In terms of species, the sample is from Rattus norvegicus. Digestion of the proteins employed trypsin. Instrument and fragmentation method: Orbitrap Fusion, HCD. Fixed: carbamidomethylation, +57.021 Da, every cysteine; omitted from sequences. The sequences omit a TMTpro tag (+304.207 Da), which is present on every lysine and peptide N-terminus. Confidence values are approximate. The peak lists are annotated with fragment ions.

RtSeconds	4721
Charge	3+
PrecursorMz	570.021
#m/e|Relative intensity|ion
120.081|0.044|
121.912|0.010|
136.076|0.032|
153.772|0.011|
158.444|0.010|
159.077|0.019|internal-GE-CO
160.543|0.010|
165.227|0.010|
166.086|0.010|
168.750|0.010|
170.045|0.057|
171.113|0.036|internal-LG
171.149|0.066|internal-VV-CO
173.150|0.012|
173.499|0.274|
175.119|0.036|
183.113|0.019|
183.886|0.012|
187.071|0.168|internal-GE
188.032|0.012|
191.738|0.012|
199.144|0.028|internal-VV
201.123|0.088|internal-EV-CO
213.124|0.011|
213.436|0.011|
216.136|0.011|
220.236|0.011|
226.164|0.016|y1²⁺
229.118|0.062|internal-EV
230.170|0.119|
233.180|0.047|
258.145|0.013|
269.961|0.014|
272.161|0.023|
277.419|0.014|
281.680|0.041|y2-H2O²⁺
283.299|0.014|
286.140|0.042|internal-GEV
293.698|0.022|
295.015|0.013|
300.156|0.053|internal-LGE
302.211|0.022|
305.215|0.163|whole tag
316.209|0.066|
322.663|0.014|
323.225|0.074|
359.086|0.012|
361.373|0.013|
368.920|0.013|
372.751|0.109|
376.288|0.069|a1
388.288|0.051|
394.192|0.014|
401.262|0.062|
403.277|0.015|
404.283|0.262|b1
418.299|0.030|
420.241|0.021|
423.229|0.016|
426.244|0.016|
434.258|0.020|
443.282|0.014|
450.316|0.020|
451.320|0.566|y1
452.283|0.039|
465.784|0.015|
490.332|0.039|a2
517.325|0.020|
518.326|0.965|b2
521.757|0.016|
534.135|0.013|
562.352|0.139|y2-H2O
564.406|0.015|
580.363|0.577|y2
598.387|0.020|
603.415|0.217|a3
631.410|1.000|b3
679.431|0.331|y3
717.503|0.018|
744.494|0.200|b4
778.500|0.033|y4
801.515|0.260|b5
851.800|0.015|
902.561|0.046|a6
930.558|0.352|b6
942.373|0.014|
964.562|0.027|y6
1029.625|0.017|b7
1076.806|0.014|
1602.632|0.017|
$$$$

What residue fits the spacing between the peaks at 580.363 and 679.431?
With a residue mass of 99.068, valine (V) matches the gap of 99.068.

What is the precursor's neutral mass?
First m/z − 1.00728, then × 3: 1707.041 Da.

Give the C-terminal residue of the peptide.
K (lysine).

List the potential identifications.
VNILGEVVEK (confident)